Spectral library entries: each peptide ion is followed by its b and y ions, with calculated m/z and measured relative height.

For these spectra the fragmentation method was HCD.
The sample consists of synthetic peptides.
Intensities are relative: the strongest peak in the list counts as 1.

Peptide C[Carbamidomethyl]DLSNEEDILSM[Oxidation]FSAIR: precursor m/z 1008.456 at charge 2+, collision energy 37
[
175.119	0.49 <y1>
276.065	1.00 <b2>
288.203	0.07 <y2>
359.240	0.12 <y3>
389.149	0.39 <b3>
446.272	0.14 <y4>
476.181	0.06 <b4>
593.341	0.15 <y5>
719.266	0.02 <b6>
740.376	0.05 <y6>
827.408	0.18 <y7>
940.492	0.14 <y8>
963.336	0.02 <b8>
1053.576	0.06 <y9>
1168.603	0.09 <y10>
1297.646	0.06 <y11>
1426.688	0.03 <y12>
1540.731	0.03 <y13>
1627.763	0.03 <y14>
]

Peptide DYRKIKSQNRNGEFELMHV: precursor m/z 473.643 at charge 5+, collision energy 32
[
118.086	0.33 <y1>
250.138	0.05 <y4^2+>
255.145	0.64 <y2>
338.692	0.01 <b5^2+>
386.186	0.29 <y3>
388.194	0.02 <y6^2+>
402.740	0.09 <b6^2+>
430.574	0.03 <b10^3+>
435.199	0.01 <b3>
446.256	0.02 <b7^2+>
468.588	0.07 <b11^3+>
487.595	0.19 <b12^3+>
499.270	0.27 <y4>
510.285	0.03 <b8^2+>
530.610	1.00 <b13^3+>
563.294	0.04 <b4>
579.632	0.30 <b14^3+>
622.647	0.07 <b15^3+>
628.312	0.08 <y5>
645.357	0.03 <b10^2+>
676.378	0.03 <b5>
730.889	0.02 <b12^2+>
795.411	0.24 <b13^2+>
868.945	0.02 <b14^2+>
933.466	0.02 <b15^2+>
]

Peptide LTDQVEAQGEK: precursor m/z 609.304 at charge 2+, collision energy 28
[
147.113	0.29 <y1>
215.139	0.54 <b2>
333.177	0.20 <y3>
444.725	0.10 <y8^2+>
458.225	0.14 <b4>
461.235	0.10 <y4>
502.238	0.16 <y9^2+>
532.273	0.30 <y5>
552.762	0.13 <y10^2+>
661.315	0.67 <y6>
760.384	0.71 <y7>
888.442	0.33 <y8>
1003.469	1.00 <y9>
1104.517	0.33 <y10>
]

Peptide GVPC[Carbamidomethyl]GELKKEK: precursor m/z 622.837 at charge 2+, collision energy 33
[
147.113	0.02 <y1>
157.097	0.03 <b2>
276.155	0.02 <y2>
404.250	0.02 <y3>
496.266	0.06 <y8^2+>
532.345	0.02 <y4>
544.792	1.00 <y9^2+>
594.326	0.01 <y10^2+>
645.429	0.02 <y5>
713.329	0.01 <b7>
774.472	0.01 <y6>
831.493	0.09 <y7>
969.519	0.01 <b9>
991.524	0.07 <y8>
1088.577	0.14 <y9>
]

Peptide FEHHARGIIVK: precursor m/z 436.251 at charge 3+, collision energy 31
[
147.113	0.91 <y1>
246.181	0.22 <y2>
277.118	0.14 <b2>
414.177	0.16 <b3>
447.288	0.54 <y8^2+>
474.744	1.00 <b8^2+>
515.817	0.98 <y9^2+>
531.286	0.78 <b9^2+>
580.338	0.33 <y10^2+>
580.820	0.27 <b10^2+>
]

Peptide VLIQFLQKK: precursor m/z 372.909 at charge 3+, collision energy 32
[
147.113	0.40 <y1>
213.160	0.37 <b2>
258.679	0.03 <y4^2+>
275.208	0.68 <y2>
326.244	0.03 <b3>
332.213	0.04 <y5^2+>
396.242	0.11 <y6^2+>
403.266	0.40 <y3>
452.784	0.19 <y7^2+>
454.302	0.01 <b4>
509.326	0.05 <y8^2+>
516.350	0.47 <y4>
601.371	0.01 <b5>
663.419	1.00 <y5>
791.477	0.54 <y6>
904.561	0.08 <y7>
]

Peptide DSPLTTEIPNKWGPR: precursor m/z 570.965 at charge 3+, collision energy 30
[
175.119	0.20 <y1>
203.066	0.16 <b2>
272.172	0.04 <y2>
300.119	0.04 <b3>
329.193	0.13 <y3>
427.735	0.28 <y7^2+>
484.277	0.18 <y8^2+>
515.273	0.22 <y4>
548.799	0.14 <y9^2+>
599.322	0.24 <y10^2+>
643.367	0.03 <y5>
649.846	1.00 <y11^2+>
691.851	0.16 <b12^2+>
706.388	0.37 <y12^2+>
754.915	0.35 <y13^2+>
757.410	0.03 <y6>
854.463	0.67 <y7>
967.547	0.09 <y8>
1096.590	0.07 <y9>
]